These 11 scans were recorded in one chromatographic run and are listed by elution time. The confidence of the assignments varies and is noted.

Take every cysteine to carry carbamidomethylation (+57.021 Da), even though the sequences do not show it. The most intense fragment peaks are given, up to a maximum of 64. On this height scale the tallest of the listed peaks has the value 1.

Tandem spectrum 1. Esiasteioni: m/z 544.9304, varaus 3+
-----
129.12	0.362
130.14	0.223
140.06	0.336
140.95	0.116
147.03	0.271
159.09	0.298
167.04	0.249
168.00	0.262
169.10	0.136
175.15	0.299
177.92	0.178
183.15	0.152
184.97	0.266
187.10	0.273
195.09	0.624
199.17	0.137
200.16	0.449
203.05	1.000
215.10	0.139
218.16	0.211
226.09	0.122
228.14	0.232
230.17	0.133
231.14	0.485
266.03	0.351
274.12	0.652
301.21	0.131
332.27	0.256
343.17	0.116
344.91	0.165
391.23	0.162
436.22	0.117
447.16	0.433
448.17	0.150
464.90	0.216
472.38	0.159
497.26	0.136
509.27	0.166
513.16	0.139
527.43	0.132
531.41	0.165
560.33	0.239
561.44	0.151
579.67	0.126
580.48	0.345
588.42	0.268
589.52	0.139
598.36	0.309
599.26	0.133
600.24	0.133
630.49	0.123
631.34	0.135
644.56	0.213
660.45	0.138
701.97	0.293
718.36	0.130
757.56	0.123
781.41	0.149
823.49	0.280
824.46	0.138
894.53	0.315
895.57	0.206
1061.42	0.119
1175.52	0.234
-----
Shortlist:
1. TENLNDEEKLN(deam)NAK | 0.80
2. TENLNDEEKLNN(deam)AK | 0.15
These differ only in where the modification sits.
Fragment ions (first sequence): 129.12 -> y1-H2O, 147.03 -> y1, 200.16 -> y2-H2O, 203.05 -> a2, 218.16 -> y2, 231.14 -> b2, 332.27 -> y3, 344.91 -> y6²⁺, 447.16 -> y4, 448.17 -> y4 isotope, 531.41 -> y9²⁺, 560.33 -> y5, 588.42 -> y10²⁺, 701.97 -> y12²⁺, 1061.42 -> y9, 1175.52 -> y10

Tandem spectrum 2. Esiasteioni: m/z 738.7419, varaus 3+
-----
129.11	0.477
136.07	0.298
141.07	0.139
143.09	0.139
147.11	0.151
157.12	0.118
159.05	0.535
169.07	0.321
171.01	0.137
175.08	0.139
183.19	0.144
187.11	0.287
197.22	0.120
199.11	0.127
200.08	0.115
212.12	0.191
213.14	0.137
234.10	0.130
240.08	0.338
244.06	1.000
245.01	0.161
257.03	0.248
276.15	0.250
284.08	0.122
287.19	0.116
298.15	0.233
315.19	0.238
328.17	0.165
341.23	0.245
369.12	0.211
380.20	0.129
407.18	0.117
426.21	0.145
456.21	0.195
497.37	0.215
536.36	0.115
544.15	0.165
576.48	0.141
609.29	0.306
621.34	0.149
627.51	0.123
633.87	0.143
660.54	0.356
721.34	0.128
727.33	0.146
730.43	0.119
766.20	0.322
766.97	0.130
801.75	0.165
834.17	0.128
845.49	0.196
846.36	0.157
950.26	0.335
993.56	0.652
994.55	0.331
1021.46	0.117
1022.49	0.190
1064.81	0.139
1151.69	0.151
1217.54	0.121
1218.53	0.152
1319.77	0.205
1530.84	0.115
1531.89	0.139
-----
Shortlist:
1. SVGAPTVAPNPASAPSAPQKPLR picked at isotope +1 | 0.99
Fragment ions: 157.12 -> y1-H2O, 159.05 -> a2, 169.07 -> b2-H2O, 175.08 -> y1, 187.11 -> b2, 244.06 -> b3, 287.19 -> a4, 315.19 -> b4, 497.37 -> y9²⁺, 576.48 -> y11²⁺, 633.87 -> y19³⁺, 660.54 -> y13²⁺, 766.20 -> y15²⁺, 801.75 -> y16²⁺, 950.26 -> y19²⁺, 993.56 -> y9, 994.55 -> y9 isotope, 1151.69 -> y11, 1319.77 -> y13, 1530.84 -> y15

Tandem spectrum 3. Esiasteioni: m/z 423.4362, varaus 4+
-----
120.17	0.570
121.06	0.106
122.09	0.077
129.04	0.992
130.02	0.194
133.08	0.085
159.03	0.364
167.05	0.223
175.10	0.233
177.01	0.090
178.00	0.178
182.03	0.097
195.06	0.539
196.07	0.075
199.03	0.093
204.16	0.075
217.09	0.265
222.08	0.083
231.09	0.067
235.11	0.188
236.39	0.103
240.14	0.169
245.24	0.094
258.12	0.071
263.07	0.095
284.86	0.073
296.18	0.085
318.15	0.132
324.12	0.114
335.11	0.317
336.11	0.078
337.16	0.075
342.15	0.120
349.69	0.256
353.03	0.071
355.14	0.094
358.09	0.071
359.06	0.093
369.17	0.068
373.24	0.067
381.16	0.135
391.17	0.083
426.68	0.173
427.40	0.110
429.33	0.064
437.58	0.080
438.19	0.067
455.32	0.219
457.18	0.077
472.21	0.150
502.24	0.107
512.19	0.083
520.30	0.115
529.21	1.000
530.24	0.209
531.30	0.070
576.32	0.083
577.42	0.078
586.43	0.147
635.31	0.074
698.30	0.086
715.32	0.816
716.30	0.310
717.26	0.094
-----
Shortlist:
1. N(deam)Q(deam)KFDFGHWGHCR | 0.98
Fragment ions: 120.17 -> immonium F, 159.03 -> immonium W, 175.10 -> y1, 217.09 -> a2, 318.15 -> y2-NH3 or b5²⁺, 335.11 -> y2, 355.14 -> b3-H2O, 373.24 -> b3, 426.68 -> y6²⁺, 455.32 -> y7²⁺, 472.21 -> y3, 502.24 -> b4-H2O, 512.19 -> y4-NH3, 529.21 -> y4, 530.24 -> y4 isotope, 586.43 -> y9²⁺, 635.31 -> b5, 698.30 -> y5-NH3, 715.32 -> y5, 716.30 -> y5 isotope

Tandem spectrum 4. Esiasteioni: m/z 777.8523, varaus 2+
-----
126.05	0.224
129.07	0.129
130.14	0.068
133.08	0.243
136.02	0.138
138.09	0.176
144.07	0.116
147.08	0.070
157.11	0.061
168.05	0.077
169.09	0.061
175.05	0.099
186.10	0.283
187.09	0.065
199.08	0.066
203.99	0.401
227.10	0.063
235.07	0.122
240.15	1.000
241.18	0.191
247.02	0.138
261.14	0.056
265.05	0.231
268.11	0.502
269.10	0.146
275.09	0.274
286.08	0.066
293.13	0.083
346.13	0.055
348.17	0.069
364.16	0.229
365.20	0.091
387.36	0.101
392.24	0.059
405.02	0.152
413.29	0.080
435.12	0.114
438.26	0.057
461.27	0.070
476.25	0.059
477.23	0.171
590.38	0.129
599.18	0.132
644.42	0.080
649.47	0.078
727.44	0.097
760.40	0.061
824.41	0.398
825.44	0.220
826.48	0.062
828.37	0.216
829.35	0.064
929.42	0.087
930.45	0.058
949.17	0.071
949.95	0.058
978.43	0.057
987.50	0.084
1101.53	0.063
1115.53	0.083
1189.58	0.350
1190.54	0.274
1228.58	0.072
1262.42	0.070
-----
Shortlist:
1. EYCNYPHLLCGK picked at isotope +1 | 0.99
Fragment ions: 129.07 -> y1-H2O, 136.02 -> immonium Y, 147.08 -> y1, 186.10 -> y2-H2O, 203.99 -> y2, 265.05 -> a2, 275.09 -> b2-H2O, 293.13 -> b2, 346.13 -> y3-H2O, 364.16 -> y3, 435.12 -> b3-H2O, 477.23 -> y4, 590.38 -> y5, 727.44 -> y6, 824.41 -> y7, 825.44 -> y7 isotope, 987.50 -> y8, 1101.53 -> y9, 1190.54 -> b9

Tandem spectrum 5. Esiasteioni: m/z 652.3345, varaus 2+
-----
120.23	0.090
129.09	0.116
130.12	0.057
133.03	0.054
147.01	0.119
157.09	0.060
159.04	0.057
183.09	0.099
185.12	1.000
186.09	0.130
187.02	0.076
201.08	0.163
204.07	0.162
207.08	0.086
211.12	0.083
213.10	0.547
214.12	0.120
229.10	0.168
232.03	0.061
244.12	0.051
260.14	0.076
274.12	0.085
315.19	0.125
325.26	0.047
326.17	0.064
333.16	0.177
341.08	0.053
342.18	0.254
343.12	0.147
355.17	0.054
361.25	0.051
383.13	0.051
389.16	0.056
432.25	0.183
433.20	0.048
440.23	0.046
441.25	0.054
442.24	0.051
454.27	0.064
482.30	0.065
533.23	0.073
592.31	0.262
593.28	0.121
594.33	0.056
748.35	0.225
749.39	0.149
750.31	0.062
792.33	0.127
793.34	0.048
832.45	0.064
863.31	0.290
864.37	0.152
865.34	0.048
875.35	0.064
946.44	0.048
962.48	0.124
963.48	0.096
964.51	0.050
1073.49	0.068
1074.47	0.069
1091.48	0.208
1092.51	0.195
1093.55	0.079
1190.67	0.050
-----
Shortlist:
1. IVEVN(deam)GVCVEGK | 0.90
Fragment ions: 129.09 -> y1-H2O, 147.01 -> y1, 185.12 -> a2, 204.07 -> y2, 213.10 -> b2, 315.19 -> y3-H2O, 333.16 -> y3, 342.18 -> b3, 432.25 -> y4, 433.20 -> y4 isotope, 441.25 -> b4, 592.31 -> y5, 593.28 -> y5 isotope, 748.35 -> y7, 863.31 -> y8, 864.37 -> y8 isotope, 962.48 -> y9, 963.48 -> y9 isotope, 1073.49 -> y10-H2O, 1074.47 -> y10-NH3, 1091.48 -> y10, 1190.67 -> y11

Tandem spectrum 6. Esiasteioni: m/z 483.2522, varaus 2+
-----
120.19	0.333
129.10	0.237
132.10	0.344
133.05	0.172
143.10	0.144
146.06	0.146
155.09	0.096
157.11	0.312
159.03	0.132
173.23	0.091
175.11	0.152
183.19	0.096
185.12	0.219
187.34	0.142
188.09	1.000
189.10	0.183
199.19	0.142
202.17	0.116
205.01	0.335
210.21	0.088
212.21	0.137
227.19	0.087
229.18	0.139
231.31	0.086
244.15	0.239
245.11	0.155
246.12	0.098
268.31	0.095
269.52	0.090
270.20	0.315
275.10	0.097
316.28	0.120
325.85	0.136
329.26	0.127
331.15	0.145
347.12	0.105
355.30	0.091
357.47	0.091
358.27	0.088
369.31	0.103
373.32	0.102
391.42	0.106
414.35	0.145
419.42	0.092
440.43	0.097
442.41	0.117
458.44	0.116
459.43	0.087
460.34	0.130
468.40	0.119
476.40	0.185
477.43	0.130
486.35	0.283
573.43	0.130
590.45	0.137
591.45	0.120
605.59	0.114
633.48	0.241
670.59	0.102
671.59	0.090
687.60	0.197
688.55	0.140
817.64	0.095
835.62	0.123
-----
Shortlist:
1. KN(deam)ELFSNL | 0.98
Fragment ions: 120.19 -> immonium F, 132.10 -> y1, 227.19 -> b2-NH3, 229.18 -> y2-NH3, 244.15 -> b2, 355.30 -> b3-H2O, 373.32 -> b3, 486.35 -> b4, 633.48 -> b5

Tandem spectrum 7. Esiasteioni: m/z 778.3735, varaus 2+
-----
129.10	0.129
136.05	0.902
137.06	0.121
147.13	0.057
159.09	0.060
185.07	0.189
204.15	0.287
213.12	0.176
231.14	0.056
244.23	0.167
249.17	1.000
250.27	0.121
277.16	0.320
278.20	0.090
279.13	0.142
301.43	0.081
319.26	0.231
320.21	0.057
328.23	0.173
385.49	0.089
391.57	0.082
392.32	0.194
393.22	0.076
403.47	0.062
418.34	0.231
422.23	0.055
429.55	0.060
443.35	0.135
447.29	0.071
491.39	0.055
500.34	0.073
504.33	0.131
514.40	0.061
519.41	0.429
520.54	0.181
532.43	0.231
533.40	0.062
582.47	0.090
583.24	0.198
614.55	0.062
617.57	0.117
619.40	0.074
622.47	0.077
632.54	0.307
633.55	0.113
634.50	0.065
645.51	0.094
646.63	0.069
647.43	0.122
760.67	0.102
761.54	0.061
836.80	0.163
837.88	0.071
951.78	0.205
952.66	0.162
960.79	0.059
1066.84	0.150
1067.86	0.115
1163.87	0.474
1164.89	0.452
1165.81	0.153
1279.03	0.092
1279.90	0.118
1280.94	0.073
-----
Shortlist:
1. LYDPDDGFITVDGK picked at isotope +1 | 0.99
Fragment ions: 129.10 -> y1-H2O, 136.05 -> immonium Y, 147.13 -> y1, 204.15 -> y2, 249.17 -> a2, 277.16 -> b2, 301.43 -> y3-H2O, 319.26 -> y3, 392.32 -> b3, 418.34 -> y4, 519.41 -> y5, 520.54 -> y5 isotope, 582.47 -> y11²⁺, 614.55 -> y6-H2O, 632.54 -> y6, 633.55 -> y6 isotope, 836.80 -> y8, 837.88 -> y8 isotope, 951.78 -> y9, 1066.84 -> y10, 1067.86 -> y10 isotope, 1163.87 -> y11

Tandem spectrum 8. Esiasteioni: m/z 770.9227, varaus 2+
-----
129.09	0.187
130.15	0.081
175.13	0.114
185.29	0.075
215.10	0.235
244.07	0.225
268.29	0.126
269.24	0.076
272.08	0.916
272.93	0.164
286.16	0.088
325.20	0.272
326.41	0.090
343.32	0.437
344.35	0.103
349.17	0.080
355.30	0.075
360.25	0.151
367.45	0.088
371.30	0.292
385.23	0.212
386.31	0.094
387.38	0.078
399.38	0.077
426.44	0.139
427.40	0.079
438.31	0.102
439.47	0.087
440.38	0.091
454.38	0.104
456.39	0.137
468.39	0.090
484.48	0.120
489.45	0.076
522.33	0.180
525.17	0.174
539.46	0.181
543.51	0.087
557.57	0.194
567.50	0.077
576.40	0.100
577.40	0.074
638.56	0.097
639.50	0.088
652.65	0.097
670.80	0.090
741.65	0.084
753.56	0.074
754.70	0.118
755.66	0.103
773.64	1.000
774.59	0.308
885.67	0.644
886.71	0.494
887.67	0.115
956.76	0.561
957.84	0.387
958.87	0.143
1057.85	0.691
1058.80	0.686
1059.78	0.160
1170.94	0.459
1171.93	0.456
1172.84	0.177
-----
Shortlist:
1. VN(deam)GVLTALPVSEAGGR | 0.98
Fragment ions: 175.13 -> y1, 215.10 -> b2, 272.08 -> b3, 343.32 -> a4 or y4-NH3, 360.25 -> y4, 371.30 -> b4, 456.39 -> a5, 484.48 -> b5, 489.45 -> y5, 557.57 -> a6, 567.50 -> b6-H2O, 576.40 -> y6, 638.56 -> b7-H2O, 885.67 -> y9, 956.76 -> y10, 957.84 -> y10 isotope, 1057.85 -> y11, 1170.94 -> y12

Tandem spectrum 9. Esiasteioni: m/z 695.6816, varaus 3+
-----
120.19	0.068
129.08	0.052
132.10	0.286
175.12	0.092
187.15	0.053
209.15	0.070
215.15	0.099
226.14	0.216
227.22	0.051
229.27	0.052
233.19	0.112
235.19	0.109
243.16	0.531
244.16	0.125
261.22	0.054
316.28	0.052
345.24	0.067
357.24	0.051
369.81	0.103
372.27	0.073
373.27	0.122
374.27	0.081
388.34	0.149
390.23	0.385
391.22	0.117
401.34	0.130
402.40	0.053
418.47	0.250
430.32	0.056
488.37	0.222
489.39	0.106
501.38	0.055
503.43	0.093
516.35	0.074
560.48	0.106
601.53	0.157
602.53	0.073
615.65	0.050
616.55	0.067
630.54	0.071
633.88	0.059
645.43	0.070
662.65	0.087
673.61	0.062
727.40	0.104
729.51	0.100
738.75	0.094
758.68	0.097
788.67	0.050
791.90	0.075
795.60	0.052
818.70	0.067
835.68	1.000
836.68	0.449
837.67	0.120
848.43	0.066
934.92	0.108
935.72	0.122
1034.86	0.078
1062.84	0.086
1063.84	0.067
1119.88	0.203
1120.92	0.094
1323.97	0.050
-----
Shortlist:
1. NQFLEEGFGGAVPHLSPER picked at isotope +1 | 0.99
Fragment ions: 120.19 -> immonium F, 175.12 -> y1, 215.15 -> a2, 226.14 -> b2-NH3, 243.16 -> b2, 369.81 -> y6²⁺, 372.27 -> b3-H2O, 373.27 -> b3-NH3, 390.23 -> b3, 391.22 -> b3 isotope, 401.34 -> y3, 418.47 -> y7²⁺, 488.37 -> y4, 503.43 -> b4 or y9²⁺, 560.48 -> y11²⁺, 601.53 -> y5, 602.53 -> y5 isotope, 616.55 -> b12-H2O²⁺, 633.88 -> y12²⁺, 662.65 -> y13²⁺, 738.75 -> y6, 835.68 -> y7, 836.68 -> y7 isotope, 1062.84 -> y10, 1063.84 -> y10 isotope, 1119.88 -> y11, 1120.92 -> y11 isotope, 1323.97 -> y13

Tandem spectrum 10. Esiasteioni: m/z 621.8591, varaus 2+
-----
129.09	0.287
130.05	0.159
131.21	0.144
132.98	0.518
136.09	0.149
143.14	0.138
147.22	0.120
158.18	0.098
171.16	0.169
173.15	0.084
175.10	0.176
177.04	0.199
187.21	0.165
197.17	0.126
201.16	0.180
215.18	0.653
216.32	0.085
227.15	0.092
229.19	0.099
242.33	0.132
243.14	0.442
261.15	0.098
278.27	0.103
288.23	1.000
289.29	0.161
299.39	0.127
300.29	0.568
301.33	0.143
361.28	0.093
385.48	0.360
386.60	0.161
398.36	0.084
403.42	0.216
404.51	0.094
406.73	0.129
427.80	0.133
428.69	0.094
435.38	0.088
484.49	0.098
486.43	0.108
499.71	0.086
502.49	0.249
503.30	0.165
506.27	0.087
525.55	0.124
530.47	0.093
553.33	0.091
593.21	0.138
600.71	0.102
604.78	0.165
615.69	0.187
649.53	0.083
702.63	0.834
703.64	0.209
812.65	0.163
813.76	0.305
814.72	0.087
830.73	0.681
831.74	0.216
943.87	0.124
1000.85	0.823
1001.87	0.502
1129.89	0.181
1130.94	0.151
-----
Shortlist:
1. IEGLQSLVN(deam)LR | 0.98
Fragment ions: 158.18 -> y1-NH3, 175.10 -> y1, 215.18 -> a2, 243.14 -> b2, 288.23 -> y2, 300.29 -> b3, 385.48 -> y3-H2O or a4, 403.42 -> y3, 484.49 -> y4-H2O, 502.49 -> y4, 615.69 -> y5, 702.63 -> y6, 703.64 -> y6 isotope, 812.65 -> y7-H2O or a8, 830.73 -> y7, 831.74 -> y7 isotope, 943.87 -> y8, 1000.85 -> y9, 1001.87 -> y9 isotope, 1129.89 -> y10, 1130.94 -> y10 isotope

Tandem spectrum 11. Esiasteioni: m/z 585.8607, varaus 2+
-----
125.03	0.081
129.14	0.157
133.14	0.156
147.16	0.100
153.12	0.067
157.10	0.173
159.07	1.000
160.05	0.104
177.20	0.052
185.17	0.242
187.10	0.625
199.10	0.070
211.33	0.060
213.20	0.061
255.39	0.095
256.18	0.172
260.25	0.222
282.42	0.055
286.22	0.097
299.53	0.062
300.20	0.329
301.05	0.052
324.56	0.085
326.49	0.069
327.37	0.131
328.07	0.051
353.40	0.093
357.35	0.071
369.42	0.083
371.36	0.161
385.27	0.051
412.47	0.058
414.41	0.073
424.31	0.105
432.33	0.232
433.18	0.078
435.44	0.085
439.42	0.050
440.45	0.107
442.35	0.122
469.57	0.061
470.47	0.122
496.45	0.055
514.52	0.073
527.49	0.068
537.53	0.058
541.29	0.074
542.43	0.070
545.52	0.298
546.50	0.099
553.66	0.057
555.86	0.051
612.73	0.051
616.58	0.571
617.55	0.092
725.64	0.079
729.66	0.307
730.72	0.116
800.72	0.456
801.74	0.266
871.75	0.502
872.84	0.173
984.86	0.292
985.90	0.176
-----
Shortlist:
1. SVLAALALGN(deam)LK | 0.95
Fragment ions: 129.14 -> y1-H2O, 147.16 -> y1, 159.07 -> a2, 187.10 -> b2, 260.25 -> y2, 282.42 -> b3-H2O, 300.20 -> b3, 353.40 -> b4-H2O, 357.35 -> y3-H2O, 371.36 -> b4, 424.31 -> b5-H2O, 432.33 -> y4, 433.18 -> y4 isotope, 442.35 -> b5, 537.53 -> b6-H2O, 545.52 -> y5, 546.50 -> y5 isotope, 616.58 -> y6, 617.55 -> y6 isotope, 729.66 -> y7, 730.72 -> y7 isotope, 800.72 -> y8, 801.74 -> y8 isotope, 871.75 -> y9, 872.84 -> y9 isotope, 984.86 -> y10, 985.90 -> y10 isotope

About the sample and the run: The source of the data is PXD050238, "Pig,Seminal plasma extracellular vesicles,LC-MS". The sample was obtained from Sus scrofa domesticus. Sample conditions: strain: Yorkshire; material: seminal plasma extracellular vesicles; extract: ultracentrifugation-isolated vesicles, urea lysis, FASP trypsin digest. Proteolytic enzyme: trypsin. Instrument: Orbitrap Fusion; fragmentation: HCD. Fragment tolerance: 0.5 m/z.